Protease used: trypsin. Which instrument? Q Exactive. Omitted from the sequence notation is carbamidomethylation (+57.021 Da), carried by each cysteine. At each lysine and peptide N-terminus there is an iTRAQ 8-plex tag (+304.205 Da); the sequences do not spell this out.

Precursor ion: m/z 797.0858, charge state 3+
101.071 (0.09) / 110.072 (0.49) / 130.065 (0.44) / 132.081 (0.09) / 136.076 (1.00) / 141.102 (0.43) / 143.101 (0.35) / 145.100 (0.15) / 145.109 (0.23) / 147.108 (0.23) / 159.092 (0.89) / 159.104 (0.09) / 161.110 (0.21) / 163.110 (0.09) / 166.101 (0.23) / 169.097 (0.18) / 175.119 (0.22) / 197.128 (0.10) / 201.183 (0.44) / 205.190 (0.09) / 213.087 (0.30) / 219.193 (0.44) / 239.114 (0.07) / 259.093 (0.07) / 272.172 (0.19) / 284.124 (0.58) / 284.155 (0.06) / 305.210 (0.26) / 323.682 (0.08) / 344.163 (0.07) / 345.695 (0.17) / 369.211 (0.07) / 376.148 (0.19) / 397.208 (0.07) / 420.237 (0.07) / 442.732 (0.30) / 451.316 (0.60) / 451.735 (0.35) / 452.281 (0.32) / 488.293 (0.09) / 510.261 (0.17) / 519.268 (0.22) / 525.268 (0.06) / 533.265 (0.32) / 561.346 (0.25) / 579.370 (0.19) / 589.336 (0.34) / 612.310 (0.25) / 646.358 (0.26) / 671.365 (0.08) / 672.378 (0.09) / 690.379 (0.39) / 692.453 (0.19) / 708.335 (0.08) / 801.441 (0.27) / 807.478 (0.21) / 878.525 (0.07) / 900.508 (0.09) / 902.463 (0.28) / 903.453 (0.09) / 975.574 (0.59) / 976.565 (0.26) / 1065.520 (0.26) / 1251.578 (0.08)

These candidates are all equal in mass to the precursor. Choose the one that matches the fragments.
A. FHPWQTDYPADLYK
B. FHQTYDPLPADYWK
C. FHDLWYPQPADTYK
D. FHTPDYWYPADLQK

D
Count of matched b and y ions: 3 for A, 3 for B, 3 for C and 15 for D.

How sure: near certain, 99%
Explained peaks: Imm-Q at 101.071, Imm-H at 110.072, Imm-Y at 136.076, int(PA-CO) at 141.102, Imm-W at 159.092, int(PA) at 169.097, int(PD) at 213.087, int(HT) at 239.114, int(PAD) at 284.124, whole tag at 305.210, b3^2 at 345.695, int(PDY) at 376.148, int(PADL) at 397.208, b5-H2O^2 at 442.732, y1 at 451.316, b5^2 at 451.735, b1 at 452.281, y6^2 at 488.293, b6^2 at 533.265, a2 at 561.346, y2 at 579.370, b2 at 589.336, b3-H2O at 672.378, b3 at 690.379, y3 at 692.453, y4 at 807.478, y5 at 878.525, b5 at 902.463, y6 at 975.574, b6 at 1065.520, b7 at 1251.578